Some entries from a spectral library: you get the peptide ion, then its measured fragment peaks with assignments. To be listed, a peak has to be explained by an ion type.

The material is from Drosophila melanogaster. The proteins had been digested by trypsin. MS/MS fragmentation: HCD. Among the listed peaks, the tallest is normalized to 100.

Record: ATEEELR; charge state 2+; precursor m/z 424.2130
102.056 18 imm. E
145.098 55 a2
155.082 16 b2-18
173.093 26 b2
175.120 61 y1
288.204 39 y2
417.247 26 y3
546.290 56 y4
657.322 17 y5-18
675.333 100 y5
Probability correct: 0.99

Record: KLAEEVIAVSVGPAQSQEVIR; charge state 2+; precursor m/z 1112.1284
175.119 13 y1
313.225 5 b3
330.131 5 int AEE
387.273 4 y3
429.199 10 int AEEV
442.267 8 b4
443.216 6 int LAEE
553.300 5 b5-18
571.311 12 b5
642.388 12 a6
652.369 7 b6-18
670.380 38 b6
731.406 8 y6
755.472 14 a7
783.464 39 b7
826.504 5 a8
854.503 31 b8
925.570 5 a9
953.571 49 b9
1022.596 7 b10-18
1027.557 35 y9
1040.608 12 b10
1084.579 100 y10
1121.660 13 b11-18
1139.674 11 b11
1183.647 26 y11
1196.688 5 b12
1270.680 97 y12
1369.750 46 y13
1440.786 57 y14
1553.868 25 y15
1652.936 6 y16
Probability correct: 0.99

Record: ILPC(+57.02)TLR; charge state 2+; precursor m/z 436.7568
112.088 2 imm. R-17
158.093 2 y1-17
175.120 16 y1
187.145 2 int TL-28
199.181 43 a2
215.140 2 int TL
227.176 10 b2
230.097 5 int PC(+57.02)-28
258.092 5 int PC(+57.02)
323.672 37 y5^2
359.140 3 int PC(+57.02)T
389.252 10 y3
532.258 1 y4-17
549.284 26 y4
629.311 5 y5-17
646.337 100 y5
759.422 2 y6
Probability correct: 0.98

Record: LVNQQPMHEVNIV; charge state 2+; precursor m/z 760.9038
110.072 17 imm. H
185.166 100 a2
213.161 50 b2
231.171 22 y2
327.204 22 b3
371.169 30 int NQQ
455.262 18 b4
495.203 18 int PMHE
583.322 20 b5
594.272 28 int PMHEV
708.317 66 int PMHEVN
938.480 34 y8
1049.516 15 y9-17
1077.517 24 b9
1176.588 33 b10
1290.634 49 b11
Probability correct: 0.99